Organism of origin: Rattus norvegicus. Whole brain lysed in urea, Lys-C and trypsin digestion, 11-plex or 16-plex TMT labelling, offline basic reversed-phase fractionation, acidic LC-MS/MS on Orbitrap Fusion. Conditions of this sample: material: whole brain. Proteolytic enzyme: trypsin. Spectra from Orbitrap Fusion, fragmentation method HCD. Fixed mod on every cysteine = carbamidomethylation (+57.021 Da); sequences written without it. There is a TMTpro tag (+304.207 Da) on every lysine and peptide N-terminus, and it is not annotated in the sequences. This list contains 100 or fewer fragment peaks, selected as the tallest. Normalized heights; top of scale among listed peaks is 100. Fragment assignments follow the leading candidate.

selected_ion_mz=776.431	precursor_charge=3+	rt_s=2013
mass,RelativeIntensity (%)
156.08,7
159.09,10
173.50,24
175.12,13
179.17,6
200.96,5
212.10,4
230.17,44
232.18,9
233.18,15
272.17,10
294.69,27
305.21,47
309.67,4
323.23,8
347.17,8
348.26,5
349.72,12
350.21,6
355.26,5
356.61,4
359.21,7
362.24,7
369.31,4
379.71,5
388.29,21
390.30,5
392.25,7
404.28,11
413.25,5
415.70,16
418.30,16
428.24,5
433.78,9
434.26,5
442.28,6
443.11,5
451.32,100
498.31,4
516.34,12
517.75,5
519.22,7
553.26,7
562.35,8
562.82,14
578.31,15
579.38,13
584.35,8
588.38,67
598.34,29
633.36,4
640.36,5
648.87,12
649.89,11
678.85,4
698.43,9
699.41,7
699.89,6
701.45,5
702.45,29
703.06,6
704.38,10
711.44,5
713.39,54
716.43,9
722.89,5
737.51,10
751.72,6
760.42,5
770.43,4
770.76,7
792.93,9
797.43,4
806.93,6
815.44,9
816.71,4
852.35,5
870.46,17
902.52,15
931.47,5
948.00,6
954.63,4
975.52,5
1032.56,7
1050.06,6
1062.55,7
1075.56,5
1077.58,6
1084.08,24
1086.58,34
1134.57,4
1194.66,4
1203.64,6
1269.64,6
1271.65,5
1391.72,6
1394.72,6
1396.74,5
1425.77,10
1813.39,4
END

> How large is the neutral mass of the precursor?
2326.271 Da, calculated as (m/z − 1.00728) × 3.

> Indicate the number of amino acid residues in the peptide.
11 residues.

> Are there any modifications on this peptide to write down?
No.

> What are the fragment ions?
451.32 -> y1 | 588.38 -> y2 | 713.39 -> b7 2+ | 305.21 -> intact tag | 598.34 -> b5 2+ | 294.69 -> y2 2+ | 870.46 -> b9 2+ | 902.52 -> y4 | 562.82 -> b4 2+ | 648.87 -> b6 2+ | 737.51 -> b1 | 159.09 -> imm W | 704.38 -> b7-H2O 2+ | 1425.77 -> b7 | 716.43 -> y3 | 698.43 -> y3-H2O | 433.78 -> b2 2+ | 770.76 -> prec-NH3 3+ | 699.41 -> y3-NH3 | 1203.64 -> y7 | 350.21 -> y3-NH3 2+ | 498.31 -> b3 2+ | 797.43 -> b8-H2O 2+ | 770.43 -> prec-H2O 3+

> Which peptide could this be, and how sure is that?
KEEEATEWQHK
Probability: 99%
Other candidates: nothing close